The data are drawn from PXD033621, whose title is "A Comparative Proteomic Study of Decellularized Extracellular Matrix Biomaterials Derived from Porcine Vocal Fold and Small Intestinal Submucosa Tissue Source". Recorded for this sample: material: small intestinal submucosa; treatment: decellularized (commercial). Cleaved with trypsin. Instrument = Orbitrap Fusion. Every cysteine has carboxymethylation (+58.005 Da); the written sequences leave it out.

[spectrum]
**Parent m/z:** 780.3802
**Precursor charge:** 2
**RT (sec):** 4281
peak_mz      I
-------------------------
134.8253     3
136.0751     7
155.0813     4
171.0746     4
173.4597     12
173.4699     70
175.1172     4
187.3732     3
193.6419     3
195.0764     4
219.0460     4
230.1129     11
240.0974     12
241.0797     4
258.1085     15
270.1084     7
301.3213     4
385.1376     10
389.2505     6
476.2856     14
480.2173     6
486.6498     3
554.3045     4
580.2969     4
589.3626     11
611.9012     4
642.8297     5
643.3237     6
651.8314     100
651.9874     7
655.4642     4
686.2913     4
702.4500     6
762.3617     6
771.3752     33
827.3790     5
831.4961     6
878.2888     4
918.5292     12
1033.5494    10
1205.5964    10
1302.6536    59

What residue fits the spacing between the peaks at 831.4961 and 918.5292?
The residue mass of serine (S) is 87.0320, which matches the gap of 87.0331.

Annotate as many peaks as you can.
175.12 is y(1), 389.25 is y(3), 476.29 is y(4), 589.36 is y(5), 702.45 is y(6), 831.50 is y(7), 918.53 is y(8), 1033.55 is y(9), 1205.60 is y(11), 1302.65 is y(12), 651.83 is y(12)^2, 258.11 is b(2), 642.83 is y(12)-H2O^2, 643.32 is y(12)-NH3^2, 240.10 is b(2)-H2O, 241.08 is b(2)-NH3, 230.11 is a(2), 771.38 is prec-H2O^2, 155.08 is internal-PG, 270.11 is internal-PGD, 385.14 is internal-PGDN(deam)

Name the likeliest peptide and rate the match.
- QEPGDN(deam)SEILSTLR (99%)